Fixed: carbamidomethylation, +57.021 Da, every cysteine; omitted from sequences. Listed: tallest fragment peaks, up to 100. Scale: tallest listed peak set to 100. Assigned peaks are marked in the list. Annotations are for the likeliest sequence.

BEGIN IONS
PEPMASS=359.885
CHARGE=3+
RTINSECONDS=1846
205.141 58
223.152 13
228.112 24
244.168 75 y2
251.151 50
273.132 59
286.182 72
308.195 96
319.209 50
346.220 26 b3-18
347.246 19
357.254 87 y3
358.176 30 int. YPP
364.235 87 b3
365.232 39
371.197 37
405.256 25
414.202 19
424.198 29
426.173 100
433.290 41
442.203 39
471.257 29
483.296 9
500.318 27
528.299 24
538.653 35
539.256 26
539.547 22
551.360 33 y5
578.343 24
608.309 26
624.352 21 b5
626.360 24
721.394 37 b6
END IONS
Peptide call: LLHYPPIPK
Estimated confidence: 98%
PTMs: none | Molecular formula: C54H84N12O11 | Monoisotopic mass: 1076.6383 Da | Intensity explained: 28% | Bond coverage: 5 of 8 | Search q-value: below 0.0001 | From protein: 2-oxoglutarate-dependent ethylene/succinate-forming enzyme (CCNA_00200, A0A0H3C4P2) | Residues: 172-180 | Observed mass: 1076.633 Da | Stretches of unproven order: L1-H3, P8-K9

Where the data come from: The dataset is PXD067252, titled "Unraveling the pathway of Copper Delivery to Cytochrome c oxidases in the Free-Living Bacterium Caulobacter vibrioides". The sample was taken from Caulobacter vibrioides NA1000. The sample: strain: NA1000; material: whole cells. Digestion enzyme: trypsin. The mass spectrometer was timsTOF Pro.